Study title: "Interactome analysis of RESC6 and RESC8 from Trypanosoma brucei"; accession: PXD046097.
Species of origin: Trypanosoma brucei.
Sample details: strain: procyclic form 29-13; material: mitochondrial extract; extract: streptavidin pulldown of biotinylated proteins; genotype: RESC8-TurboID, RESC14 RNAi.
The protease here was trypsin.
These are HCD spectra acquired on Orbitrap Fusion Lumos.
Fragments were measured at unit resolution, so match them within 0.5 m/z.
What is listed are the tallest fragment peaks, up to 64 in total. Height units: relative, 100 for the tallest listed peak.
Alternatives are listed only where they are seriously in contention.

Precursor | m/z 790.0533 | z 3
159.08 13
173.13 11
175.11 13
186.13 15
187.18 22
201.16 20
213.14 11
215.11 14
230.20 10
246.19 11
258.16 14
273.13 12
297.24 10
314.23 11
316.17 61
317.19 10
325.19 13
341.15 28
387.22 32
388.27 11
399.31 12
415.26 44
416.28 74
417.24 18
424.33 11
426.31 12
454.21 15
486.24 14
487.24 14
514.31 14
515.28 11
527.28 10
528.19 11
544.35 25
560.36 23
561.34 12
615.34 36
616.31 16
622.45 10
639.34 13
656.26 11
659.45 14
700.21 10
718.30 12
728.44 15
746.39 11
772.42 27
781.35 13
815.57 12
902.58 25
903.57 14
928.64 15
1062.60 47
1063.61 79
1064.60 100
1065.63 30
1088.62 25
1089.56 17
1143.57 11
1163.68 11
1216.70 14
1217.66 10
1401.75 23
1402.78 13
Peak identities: y1+ +R (175.11) | y4+ +PSG (416.28) | y5+ +Q (544.35) | y6+ +A (615.34) | y7+ +L (728.44) | y8+ +S (815.57) | y9+ +S (902.58) | y11+ +GE (1088.62) | y12+ +Q (1216.70) | y14+ +GQ (1401.75) | b2+ +AE (201.16) | b3+ +D (316.17) | b4+ +V (415.26) | b5+ +V (514.31) | y4-NH3+ (399.31) | y5-NH3+ (527.28) | a2+ (173.13) | a4+ (387.22) | y4+ 13C (417.24) | y6+ 13C (616.31) | y9+ 13C (903.57) | y11+ 13C (1089.56) | y12+ 13C (1217.66) | y14+ 13C (1402.78)
Peptide candidates:
#1 AEDVVPDQLGQQGESSLAQPSGR, probability 99%
Mods: none
Calculated mass: 2367.1302 Da
Share of listed intensity explained: 43%
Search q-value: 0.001
Species: Trypanosoma brucei
Measured neutral mass: 2367.138 Da
Stretches of unproven order: A1-E2, P6-L9, G10-Q11, G13-E14, P20-G22